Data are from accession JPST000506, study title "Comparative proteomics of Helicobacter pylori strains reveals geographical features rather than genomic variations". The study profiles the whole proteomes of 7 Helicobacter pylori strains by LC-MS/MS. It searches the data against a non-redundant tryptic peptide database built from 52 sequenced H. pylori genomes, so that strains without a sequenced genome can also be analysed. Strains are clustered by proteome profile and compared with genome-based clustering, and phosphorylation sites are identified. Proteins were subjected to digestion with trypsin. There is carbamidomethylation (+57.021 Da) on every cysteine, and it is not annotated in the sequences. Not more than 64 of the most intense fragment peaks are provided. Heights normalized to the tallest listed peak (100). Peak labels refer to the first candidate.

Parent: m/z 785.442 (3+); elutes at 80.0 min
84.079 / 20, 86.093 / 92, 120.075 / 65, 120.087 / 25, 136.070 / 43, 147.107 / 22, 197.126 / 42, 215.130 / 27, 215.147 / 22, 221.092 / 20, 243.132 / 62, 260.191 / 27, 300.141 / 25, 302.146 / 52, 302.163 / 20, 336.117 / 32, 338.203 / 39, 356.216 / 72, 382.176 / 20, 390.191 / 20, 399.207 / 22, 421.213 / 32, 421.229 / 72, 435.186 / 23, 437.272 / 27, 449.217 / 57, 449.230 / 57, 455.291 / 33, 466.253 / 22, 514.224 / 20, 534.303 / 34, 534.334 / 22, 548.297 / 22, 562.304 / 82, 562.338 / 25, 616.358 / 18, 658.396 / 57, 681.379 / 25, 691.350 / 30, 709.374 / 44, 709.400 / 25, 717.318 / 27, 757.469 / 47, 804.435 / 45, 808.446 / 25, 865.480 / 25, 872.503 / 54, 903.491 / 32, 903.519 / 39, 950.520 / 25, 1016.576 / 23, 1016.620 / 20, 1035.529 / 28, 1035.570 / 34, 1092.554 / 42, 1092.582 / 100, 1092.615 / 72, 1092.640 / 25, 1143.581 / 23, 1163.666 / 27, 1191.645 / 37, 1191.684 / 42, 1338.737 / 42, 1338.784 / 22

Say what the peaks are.
658.396,y6
757.469,y7
872.503,y8
1035.529,y9
1092.582,y10
1191.645,y11
1338.737,y12
950.520,y17++
243.132,b2
356.216,b3
455.291,b4
903.491,b8
1016.576,b9
1163.666,b10
338.203,b3-H2O
437.272,b4-H2O
534.334,b5-H2O
562.304,internal PGFFI
709.374,internal PGFFIF

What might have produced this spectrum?
#1 ELIVPGFFIFVGYDVNNAVLK: near certain